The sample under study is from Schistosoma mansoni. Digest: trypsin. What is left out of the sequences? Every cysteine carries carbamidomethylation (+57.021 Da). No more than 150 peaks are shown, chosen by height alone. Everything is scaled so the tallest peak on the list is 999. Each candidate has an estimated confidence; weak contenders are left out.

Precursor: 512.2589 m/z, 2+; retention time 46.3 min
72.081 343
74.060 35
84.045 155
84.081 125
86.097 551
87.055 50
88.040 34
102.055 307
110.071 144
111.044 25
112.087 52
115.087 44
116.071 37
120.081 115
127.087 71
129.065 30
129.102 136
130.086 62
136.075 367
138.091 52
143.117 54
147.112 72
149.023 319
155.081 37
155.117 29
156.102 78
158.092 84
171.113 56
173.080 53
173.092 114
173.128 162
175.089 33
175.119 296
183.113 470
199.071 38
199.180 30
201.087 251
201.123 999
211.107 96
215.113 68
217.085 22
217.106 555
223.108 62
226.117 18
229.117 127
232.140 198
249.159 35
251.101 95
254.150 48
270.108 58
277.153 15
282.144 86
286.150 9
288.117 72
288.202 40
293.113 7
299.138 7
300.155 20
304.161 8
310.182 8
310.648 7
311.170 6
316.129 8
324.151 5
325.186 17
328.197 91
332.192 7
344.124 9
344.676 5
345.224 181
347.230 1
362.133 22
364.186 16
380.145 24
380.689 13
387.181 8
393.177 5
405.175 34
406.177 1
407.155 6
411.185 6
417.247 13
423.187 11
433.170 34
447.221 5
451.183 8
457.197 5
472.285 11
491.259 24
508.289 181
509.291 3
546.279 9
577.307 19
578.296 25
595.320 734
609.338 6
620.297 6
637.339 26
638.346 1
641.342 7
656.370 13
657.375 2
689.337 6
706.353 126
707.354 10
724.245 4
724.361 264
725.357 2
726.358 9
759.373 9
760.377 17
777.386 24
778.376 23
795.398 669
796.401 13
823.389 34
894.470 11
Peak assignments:
y1 +R 175.12
y2 +G 232.14
y3 +L 345.22
y4 +Y 508.29
y5 +S 595.32
y6 +E 724.36
y7 +A 795.40
y8 +V 894.47
b2 +EV 229.12
b3 +A 300.16
y1-NH3 158.09
y2-NH3 215.11
y3-NH3 328.20
y4-NH3 491.26
y5-H2O 577.31
y5-NH3 578.30
y6-H2O 706.35
y7-H2O 777.39
y7-NH3 778.38
b2-H2O 211.11
b3-H2O 282.14
b4-H2O 411.19
a1 102.06
a2 201.12
internal-VA-CO 143.12
internal-VA 171.11
internal-AE-CO 173.09
internal-AE 201.09
internal-SY-CO 223.11
internal-YL-CO 249.16
internal-SY 251.10
internal-AES-H2O 270.11
internal-YL 277.15
internal-AES 288.12
internal-ESY-H2O 362.13
internal-SYL 364.19
internal-ESY 380.15
internal-AESY 451.18
imm. V 72.08
imm. E-H2O 84.05
imm. L/I 86.10
imm. R-NH3 112.09
imm. Y 136.08
y4 isotope 509.29
y6-H2O isotope 707.35
y6 isotope 725.36
y7 isotope 796.40
Suggested sequence: EVAESYLGR - secure
Elemental formula: C44H70N12O16 | Calculated mass: 1022.5033 Da | Error: -0.0 ppm | Intensity explained: 68% | Bond coverage: 8 of 8 | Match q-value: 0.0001 | Neutral mass: 1022.503 Da | Residues whose order the peaks leave open: none